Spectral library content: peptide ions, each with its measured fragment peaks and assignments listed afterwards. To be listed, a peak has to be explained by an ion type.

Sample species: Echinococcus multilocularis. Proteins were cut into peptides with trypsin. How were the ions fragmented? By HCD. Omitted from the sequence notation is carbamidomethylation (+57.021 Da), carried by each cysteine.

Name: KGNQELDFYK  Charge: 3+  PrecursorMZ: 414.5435
86.097 / 100 immonium L/I
88.040 / 5 immonium D
101.071 / 14 immonium Q
102.055 / 32 immonium E
120.081 / 86 immonium F
129.102 / 54 y1-H2O
130.086 / 21 y1-NH3
136.076 / 48 immonium Y
147.113 / 35 y1
201.123 / 47 int LD-CO
229.118 / 13 int LD
235.107 / 16 int DF-CO
263.102 / 7 int DF
283.142 / 12 b3-NH3
292.165 / 5 y2-H2O
300.167 / 6 b3
310.176 / 27 y2
411.200 / 21 b4-NH3
428.224 / 9 b4
457.244 / 14 y3
540.244 / 11 b5-NH3
557.267 / 9 b5
572.271 / 22 y4
685.353 / 9 y5
Reliability: 99%

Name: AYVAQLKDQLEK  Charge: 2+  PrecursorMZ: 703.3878
101.071 / 11 immonium Q
102.056 / 9 immonium E
129.102 / 65 y1-H2O
130.087 / 26 y1-NH3
136.076 / 59 immonium Y
147.113 / 41 y1
207.113 / 87 a2
235.107 / 100 b2
258.144 / 16 y2-H2O
299.172 / 10 int VAQ
334.176 / 38 b3
405.212 / 13 b4
500.271 / 9 y4-NH3
517.301 / 12 y4
536.800 / 14 y9^2+
632.324 / 18 y5
760.423 / 24 y6
873.504 / 27 y7
984.542 / 14 y8-NH3
1001.554 / 9 y8
1072.603 / 43 y9
1171.672 / 12 y10
Reliability: 99%

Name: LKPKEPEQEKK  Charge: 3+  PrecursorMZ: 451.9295
129.103 / 100 y1-H2O
130.087 / 2 y1-NH3
147.113 / 3 y1
242.189 / 2 b2
257.196 / 2 y2-H2O
275.207 / 3 y2
337.189 / 3 int PKE-H2O
355.200 / 9 int PKE
508.276 / 4 y8^2+
547.795 / 4 y9-H2O^2+
556.800 / 21 y9^2+
620.848 / 3 y10^2+
758.402 / 14 y6
869.440 / 4 y7-H2O
887.448 / 6 y7
1015.541 / 3 y8
Reliability: 99%

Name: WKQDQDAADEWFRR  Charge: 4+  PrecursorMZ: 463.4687
159.091 / 100 immonium W
175.119 / 67 y1
298.153 / 16 b2-NH3
332.687 / 38 y4^2+
388.205 / 16 y5-H2O^2+
397.209 / 96 y5^2+
454.723 / 38 y6^2+
461.262 / 24 y3-NH3
490.240 / 76 y7^2+
525.759 / 89 y8^2+
583.275 / 42 y9^2+
638.788 / 40 y10-NH3^2+
647.335 / 28 y4-NH3
704.815 / 18 y11^2+
760.333 / 16 y12-NH3^2+
776.384 / 13 y5-NH3
891.405 / 16 y6-NH3
Reliability: 99%